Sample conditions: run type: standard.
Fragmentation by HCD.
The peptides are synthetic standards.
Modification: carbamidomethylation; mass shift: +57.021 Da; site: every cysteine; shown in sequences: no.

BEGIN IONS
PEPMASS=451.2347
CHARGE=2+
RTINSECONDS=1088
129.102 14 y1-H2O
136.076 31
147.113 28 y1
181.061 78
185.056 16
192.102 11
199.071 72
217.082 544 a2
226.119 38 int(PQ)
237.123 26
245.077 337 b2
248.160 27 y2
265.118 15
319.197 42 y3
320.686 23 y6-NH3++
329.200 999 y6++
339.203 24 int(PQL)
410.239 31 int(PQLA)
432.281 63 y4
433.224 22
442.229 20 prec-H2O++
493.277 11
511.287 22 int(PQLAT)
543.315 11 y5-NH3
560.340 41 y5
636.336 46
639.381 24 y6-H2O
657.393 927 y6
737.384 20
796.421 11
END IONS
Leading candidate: DEPQLATK - very strong, 99%
Mass error: -0.5 ppm
Bonds covered: 6 of 7